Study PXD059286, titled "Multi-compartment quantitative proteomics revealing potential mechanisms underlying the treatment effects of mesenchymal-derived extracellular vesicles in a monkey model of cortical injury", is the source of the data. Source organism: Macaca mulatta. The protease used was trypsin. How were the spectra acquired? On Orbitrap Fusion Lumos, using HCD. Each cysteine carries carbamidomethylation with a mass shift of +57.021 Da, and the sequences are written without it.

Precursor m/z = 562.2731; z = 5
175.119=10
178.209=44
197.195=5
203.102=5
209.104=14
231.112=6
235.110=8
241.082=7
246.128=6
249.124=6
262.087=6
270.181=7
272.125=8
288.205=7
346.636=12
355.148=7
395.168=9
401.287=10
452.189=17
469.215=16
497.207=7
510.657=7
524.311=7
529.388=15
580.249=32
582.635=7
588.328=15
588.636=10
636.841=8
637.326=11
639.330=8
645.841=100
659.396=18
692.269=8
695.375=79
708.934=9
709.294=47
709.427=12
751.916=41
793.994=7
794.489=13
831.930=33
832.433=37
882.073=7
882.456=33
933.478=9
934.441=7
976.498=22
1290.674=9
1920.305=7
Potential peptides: {"AHGEGQEFSTTCLVDEEEMKKLLR": 0.99}
Mods: only the fixed ones
Theoretical neutral mass: 2806.3266 Da
Precursor mass error: +0.9 ppm
Intensity explained: 73%
Order not fixed by the main ion series: A1-H2, G3-E4, S9-T10, E16-K20
Annotation:
mz,ion
175.119,y1 +R
288.205,y2 +L
401.287,y3 +L
529.388,y4 +K
588.328,y9²⁺
1290.674,y10 +D
645.841,y10²⁺
695.375,y11²⁺ +V
751.916,y12²⁺ +L
831.930,y13²⁺ +C
882.456,y14²⁺ +T
588.636,y14³⁺
976.498,y16²⁺ +ST
209.104,b2 +AH
395.168,b4 +GE
452.189,b5 +G
580.249,b6 +Q
709.294,b7 +E
355.148,b7²⁺
636.841,y10-H2O²⁺
637.326,y10-NH3²⁺
692.269,b7-NH3
346.636,b7-NH3²⁺
203.102,int TT
235.110,int FS
262.087,int TC
832.433,y13²⁺+i